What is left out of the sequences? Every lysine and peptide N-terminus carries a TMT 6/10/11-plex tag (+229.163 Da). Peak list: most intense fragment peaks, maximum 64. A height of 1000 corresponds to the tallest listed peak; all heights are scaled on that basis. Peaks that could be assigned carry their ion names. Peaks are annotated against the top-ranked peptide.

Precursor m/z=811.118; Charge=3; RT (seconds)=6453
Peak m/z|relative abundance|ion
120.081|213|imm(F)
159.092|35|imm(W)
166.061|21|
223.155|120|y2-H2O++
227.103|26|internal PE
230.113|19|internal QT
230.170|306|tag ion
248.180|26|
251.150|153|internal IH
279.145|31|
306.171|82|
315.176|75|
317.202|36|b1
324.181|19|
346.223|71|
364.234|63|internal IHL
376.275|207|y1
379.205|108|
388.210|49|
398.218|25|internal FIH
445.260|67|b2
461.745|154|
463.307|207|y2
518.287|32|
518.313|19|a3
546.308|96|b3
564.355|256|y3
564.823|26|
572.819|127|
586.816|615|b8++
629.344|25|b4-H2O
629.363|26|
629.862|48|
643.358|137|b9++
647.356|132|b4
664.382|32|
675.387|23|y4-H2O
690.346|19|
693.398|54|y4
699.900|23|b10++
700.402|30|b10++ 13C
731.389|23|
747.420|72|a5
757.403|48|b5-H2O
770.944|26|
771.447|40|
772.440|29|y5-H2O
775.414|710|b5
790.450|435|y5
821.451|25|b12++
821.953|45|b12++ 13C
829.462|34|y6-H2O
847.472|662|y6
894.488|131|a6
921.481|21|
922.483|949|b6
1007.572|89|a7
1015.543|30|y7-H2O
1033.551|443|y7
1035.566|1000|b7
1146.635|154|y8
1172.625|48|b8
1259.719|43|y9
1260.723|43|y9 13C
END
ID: SQTTQFIHLIWGPETSK 99%
Formula: C106[13C]8H177N25[15N]2O31 | Theoretical neutral mass: 2430.3313 Da | Explained intensity: 88% | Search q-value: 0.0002 | Measured neutral mass: 2430.332 Da

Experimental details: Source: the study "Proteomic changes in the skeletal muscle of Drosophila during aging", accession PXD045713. This one is from Drosophila melanogaster. The proteins were cleaved with trypsin. Mass spectrometer: Orbitrap Fusion. Fragmentation method: HCD.